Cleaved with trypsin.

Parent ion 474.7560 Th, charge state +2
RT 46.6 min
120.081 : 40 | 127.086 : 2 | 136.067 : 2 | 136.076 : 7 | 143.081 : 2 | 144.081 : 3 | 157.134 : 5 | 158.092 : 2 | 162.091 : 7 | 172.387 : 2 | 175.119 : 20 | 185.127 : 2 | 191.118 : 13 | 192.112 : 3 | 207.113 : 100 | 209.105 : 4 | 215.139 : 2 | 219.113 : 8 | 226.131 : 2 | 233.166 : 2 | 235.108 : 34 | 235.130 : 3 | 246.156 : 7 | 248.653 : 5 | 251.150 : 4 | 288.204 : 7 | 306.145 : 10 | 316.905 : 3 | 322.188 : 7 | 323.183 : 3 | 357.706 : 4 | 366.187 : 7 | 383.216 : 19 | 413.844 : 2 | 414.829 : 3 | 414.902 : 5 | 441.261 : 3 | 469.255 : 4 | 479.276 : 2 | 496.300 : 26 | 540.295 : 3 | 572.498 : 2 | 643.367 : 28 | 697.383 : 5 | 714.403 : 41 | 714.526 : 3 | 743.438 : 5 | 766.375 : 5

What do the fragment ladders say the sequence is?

For the precursor at m/z 474.7560 in charge state 2+, the neutral mass is 947.497 Da.

y ladder as read from the C-terminus, with water plus a proton (19.018) as the base:
y1 175.119: +156.101 = R
y2 246.156: +71.037 = A
y3 383.216: +137.060 = H
y4 496.300: +113.084 = L/I
y5 643.367: +147.067 = F
y6 714.403: +71.036 = A
Final y -> MH+: 234.10 = possibly A + Y, or F + S, or H + P

The b-ion series, read from the N-terminus, with a start of 1.007 (one proton):
b2 235.108: +234.101 = possibly A + Y, or F + S, or H + P
b3 306.145: +71.037 = A

Reading, N- to C-terminus: [gap 234.101]AFLHAR (unresolved stretches are given as masses). I and L are not distinguished.

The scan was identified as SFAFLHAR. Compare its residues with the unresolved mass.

234.101: SF, 234.100 by calculation
Peptide mass: 947.498 Da (calculated).

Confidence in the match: 99%
Ions assigned:
175.119	y1+ +R
246.156	y2+ +A
383.216	y3+ +H
496.300	y4+ +L
248.653	y4++
643.367	y5+ +F
322.188	y5++
714.403	y6+ +A
357.706	y6++
235.108	b2+ +SF
306.145	b3+ +A
158.092	y1-NH3+
366.187	y3-NH3+
479.276	y4-NH3+
697.383	y6-NH3+
207.113	a2+
191.118	int FA-CO
209.105	int HA
219.113	int FA
251.150	int LH
469.255	int AFLH
120.081	immonium F